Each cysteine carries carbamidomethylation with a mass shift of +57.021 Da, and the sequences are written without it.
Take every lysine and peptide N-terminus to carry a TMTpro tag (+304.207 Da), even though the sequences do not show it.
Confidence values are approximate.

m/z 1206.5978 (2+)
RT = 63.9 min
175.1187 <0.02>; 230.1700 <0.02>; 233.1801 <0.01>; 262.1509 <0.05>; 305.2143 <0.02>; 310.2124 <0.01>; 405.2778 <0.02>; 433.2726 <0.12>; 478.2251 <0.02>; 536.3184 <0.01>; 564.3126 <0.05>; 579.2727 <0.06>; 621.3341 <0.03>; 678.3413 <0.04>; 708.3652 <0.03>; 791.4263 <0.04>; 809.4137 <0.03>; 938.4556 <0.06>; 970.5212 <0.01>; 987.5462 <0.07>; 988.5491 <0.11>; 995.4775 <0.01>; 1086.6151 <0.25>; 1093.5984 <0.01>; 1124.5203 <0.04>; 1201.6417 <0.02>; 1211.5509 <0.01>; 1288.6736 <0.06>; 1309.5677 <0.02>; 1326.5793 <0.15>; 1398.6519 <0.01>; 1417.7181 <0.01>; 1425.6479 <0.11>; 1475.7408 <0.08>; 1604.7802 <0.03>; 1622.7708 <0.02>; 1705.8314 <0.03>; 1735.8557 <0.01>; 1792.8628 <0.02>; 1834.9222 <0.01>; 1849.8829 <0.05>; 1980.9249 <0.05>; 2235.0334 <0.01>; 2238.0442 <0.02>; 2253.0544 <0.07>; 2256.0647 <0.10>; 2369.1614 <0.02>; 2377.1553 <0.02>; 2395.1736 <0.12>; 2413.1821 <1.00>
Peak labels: 1086.6151 (y10), 1326.5793 (b10), 433.2726 (b1), 1425.6479 (b11), 987.5462 (y9), 1288.6736 (y12), 938.4556 (b6), 579.2727 (y5), 564.3126 (b2), 262.1509 (y2), 1124.5203 (b8), 791.4263 (y7), 678.3413 (y6), 708.3652 (b4), 621.3341 (b3), 809.4137 (b5), 405.2778 (a1), 305.2143 (tag ion), 1201.6417 (y11), 175.1187 (y1), 478.2251 (y4), 970.5212 (y9-NH3), 995.4775 (b7), 1417.7181 (y13), 536.3184 (a2), 310.2124 (internal-PVL), 1211.5509 (b9)
Candidates:
1) QMGSTEGESDVPVLVTSESR (prob. 0.99)
PTMs: only the fixed ones | Formula: C93[13C]7H167N25[15N]2O39S | Calculated monoisotopic mass: 2411.1811 Da | Error: -0.0 ppm | Share of listed intensity explained: 42% | Measured neutral mass: 2411.181 Da | Order taken from the database: P12-V13, S17-E18

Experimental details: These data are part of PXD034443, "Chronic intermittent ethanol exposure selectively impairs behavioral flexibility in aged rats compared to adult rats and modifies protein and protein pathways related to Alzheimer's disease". Derived from Rattus norvegicus. Experimental condition: material: hippocampus; time: aged (70 weeks old at start); tmt mix: ethanol gavage and water gavage rats; fraction: 11. Digestion enzyme: trypsin. Measurements were performed with Q Exactive HF as the instrument.